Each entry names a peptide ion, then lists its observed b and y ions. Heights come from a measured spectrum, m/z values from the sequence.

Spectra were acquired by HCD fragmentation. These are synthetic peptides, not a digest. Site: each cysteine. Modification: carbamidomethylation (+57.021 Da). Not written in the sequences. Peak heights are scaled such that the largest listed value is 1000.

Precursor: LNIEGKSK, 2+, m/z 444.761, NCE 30
228.134 [1000] b2;
661.388 [972] y6;
548.304 [733] y5;
775.431 [552] y7;
419.261 [492] y4;
234.145 [157] y2;
388.219 [129] y7++;
147.113 [104] y1;
341.218 [64] b3;
331.198 [64] y6++;
362.240 [54] y3;
742.409 [37] b7;
470.261 [16] b4;
527.282 [6] b5

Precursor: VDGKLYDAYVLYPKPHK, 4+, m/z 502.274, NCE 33
606.372 [1000] y5;
381.224 [710] y3;
769.436 [554] y6;
882.520 [390] y7;
147.113 [350] y1;
1025.494 [306] b9;
636.340 [197] y16+++;
303.690 [185] y5++;
382.222 [159] y9+++;
491.298 [141] y8++;
385.221 [132] y6++;
215.103 [131] b2;
862.430 [127] b8;
747.393 [119] y12++;
665.861 [115] y11++;
981.588 [103] y8;
803.935 [93] y13++;
608.348 [92] y10++;
513.251 [81] b9++;
441.763 [80] y7++;
284.172 [75] y2;
509.319 [74] y4;
791.393 [67] b7;
1124.562 [64] b10;
619.327 [64] b11++;
191.116 [44] y3++

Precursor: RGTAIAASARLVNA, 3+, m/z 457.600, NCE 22
584.352 [1000] b12++;
641.373 [598] b7;
570.336 [472] b6;
499.299 [409] b5;
730.421 [266] y7;
204.098 [234] y2;
386.215 [228] b4;
534.817 [218] b11++;
285.672 [162] b6++;
801.458 [138] y8;
643.389 [107] y6;
321.190 [93] b7++;
478.275 [81] b10++;
872.495 [49] y9;
572.352 [49] y5;
365.714 [41] y7++;
364.706 [36] b8++;
436.751 [23] y9++;
250.153 [22] b5++;
401.233 [20] y8++;
303.166 [17] y3;
728.405 [16] b8;
158.092 [6] b3++

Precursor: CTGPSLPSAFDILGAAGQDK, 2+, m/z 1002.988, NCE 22
646.315 [1000] y7;
447.220 [713] y4;
518.257 [640] y5;
759.400 [437] y8;
987.511 [307] y10;
872.484 [251] y9;
1359.661 [221] b13;
589.294 [201] y6;
262.140 [168] y2;
1246.577 [156] b12;
1134.579 [116] y11;
147.113 [112] y1;
1487.720 [106] b15;
1018.466 [103] b10;
390.198 [95] y3;
1558.757 [87] b16;
1133.493 [78] b11;
871.398 [73] b9;
616.276 [62] b6;
1416.683 [55] b14;
1743.837 [32] b18;
262.086 [20] b2;
319.107 [20] b3

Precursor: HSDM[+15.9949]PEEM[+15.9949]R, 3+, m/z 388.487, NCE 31
340.125 [1000] b3;
487.161 [563] b4;
451.197 [270] y3;
225.098 [143] b2;
677.292 [126] y5;
322.154 [123] y2;
580.240 [115] y4;
244.084 [112] b4++;
175.119 [109] y1;
339.150 [78] y5++

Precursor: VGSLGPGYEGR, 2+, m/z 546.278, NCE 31
735.342 [1000] y7;
678.321 [742] y6;
244.129 [240] b3;
339.664 [206] y6++;
157.097 [177] b2;
848.426 [155] y8;
992.480 [147] y10;
368.175 [146] y7++;
175.119 [135] y1;
935.458 [118] y9;
581.268 [108] y5;
232.140 [81] y2;
424.717 [69] y8++;
496.743 [65] y10++;
361.183 [52] y3